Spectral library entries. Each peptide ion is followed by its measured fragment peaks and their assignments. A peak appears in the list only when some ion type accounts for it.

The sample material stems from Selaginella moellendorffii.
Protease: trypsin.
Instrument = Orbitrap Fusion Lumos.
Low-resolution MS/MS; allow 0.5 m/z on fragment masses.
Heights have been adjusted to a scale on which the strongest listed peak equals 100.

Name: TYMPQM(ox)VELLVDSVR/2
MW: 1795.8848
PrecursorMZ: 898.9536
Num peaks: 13
476.42 5 y4
575.48 4 y5
688.65 4 y6
701.63 100 y12²⁺
767.29 47 y13²⁺
801.75 5 y7
867.60 7 b7
930.82 9 y8
996.57 4 b8
1029.77 9 y9
1222.83 4 b10
1402.13 20 y12
1403.00 9 y12 iso1
Confidence: 0.98

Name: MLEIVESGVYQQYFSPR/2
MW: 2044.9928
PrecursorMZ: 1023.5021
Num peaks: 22
359.35 21 y3
669.51 31 y5
797.65 34 y6
925.70 36 y7
958.72 48 b9
959.90 19 b9 iso1
1088.83 100 y8
1089.85 34 y8 iso1
1121.81 34 b10
1187.81 25 y9
1244.89 63 y10
1245.92 21 y10 iso1
1249.93 34 b11
1331.94 49 y11
1332.94 24 y11 iso1
1378.01 39 b12
1461.06 38 y12
1541.05 35 b13
1560.09 24 y13
1688.16 68 b14
1689.24 33 b14 iso1
1775.18 37 b15
Confidence: 0.99